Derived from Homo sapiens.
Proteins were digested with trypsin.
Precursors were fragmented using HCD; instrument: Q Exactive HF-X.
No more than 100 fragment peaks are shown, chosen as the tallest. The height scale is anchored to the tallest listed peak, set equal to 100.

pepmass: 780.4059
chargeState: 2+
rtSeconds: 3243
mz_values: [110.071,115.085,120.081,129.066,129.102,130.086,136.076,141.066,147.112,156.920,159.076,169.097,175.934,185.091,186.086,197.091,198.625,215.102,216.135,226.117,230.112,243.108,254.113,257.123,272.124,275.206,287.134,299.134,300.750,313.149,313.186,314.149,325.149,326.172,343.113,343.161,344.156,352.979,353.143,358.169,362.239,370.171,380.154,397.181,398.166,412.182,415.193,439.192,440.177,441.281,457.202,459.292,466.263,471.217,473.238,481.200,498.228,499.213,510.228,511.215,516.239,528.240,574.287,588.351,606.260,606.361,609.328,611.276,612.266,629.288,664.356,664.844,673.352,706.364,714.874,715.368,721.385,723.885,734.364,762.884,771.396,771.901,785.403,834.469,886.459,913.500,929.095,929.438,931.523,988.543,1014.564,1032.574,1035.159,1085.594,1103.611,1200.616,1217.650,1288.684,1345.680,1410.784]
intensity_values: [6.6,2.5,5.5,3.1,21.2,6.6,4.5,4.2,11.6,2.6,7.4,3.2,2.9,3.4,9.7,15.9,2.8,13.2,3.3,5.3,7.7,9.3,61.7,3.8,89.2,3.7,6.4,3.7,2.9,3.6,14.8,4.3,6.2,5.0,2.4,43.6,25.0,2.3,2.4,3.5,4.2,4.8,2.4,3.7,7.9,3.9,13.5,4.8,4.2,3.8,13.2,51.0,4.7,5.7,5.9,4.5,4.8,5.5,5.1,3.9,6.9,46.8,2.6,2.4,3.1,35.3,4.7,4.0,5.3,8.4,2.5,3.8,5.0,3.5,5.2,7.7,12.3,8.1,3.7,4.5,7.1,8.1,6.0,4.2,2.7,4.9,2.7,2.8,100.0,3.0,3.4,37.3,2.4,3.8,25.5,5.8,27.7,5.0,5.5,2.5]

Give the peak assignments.
120.081 -> imm F; 129.066 -> int GA; 129.102 -> y1-H2O; 130.086 -> y1-NH3; 141.066 -> int TG-H2O; 147.112 -> y1; 159.076 -> int TG; 185.091 -> int PS; 186.086 -> int AN; 197.091 -> b2-H2O; 215.102 -> b2; 216.135 -> int SK; 230.112 -> int TGA; 243.108 -> int GAN; 254.113 -> b3-H2O; 257.123 -> int ANA; 272.124 -> b3; 275.206 -> y2; 287.134 -> int NAT; 313.186 -> int PSK; 325.149 -> b4-H2O; 326.172 -> int PLD; 343.161 -> b4; 344.156 -> int TGAN; 358.169 -> int ANAT; 362.239 -> y3; 439.192 -> b5-H2O; 440.177 -> b5-NH3; 441.281 -> y4-H2O; 457.202 -> b5; 459.292 -> y4; 466.263 -> y8++; 473.238 -> int PLDF; 510.228 -> b6-H2O; 511.215 -> b6-NH3; 528.240 -> b6; 588.351 -> y5-H2O; 606.361 -> y5; 609.328 -> y11++; 611.276 -> b7-H2O; 612.266 -> b7-NH3; 629.288 -> b7; 664.356 -> y13-H2O++; 664.844 -> y13-NH3++; 673.352 -> y13++; 714.874 -> y14-H2O++; 715.368 -> y14-NH3++; 721.385 -> y6; 723.885 -> y14++; 771.396 -> parent-H2O++; 771.901 -> parent-H2O++ isotope; 834.469 -> y7; 931.523 -> y8; 1014.564 -> y9-H2O; 1032.574 -> y9; 1085.594 -> y10-H2O; 1103.611 -> y10; 1200.616 -> y11-NH3; 1217.650 -> y11; 1288.684 -> y12

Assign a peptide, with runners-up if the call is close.
[+42.0106]-ATGANATPLDFPSKK
Reliability: almost certain, 99%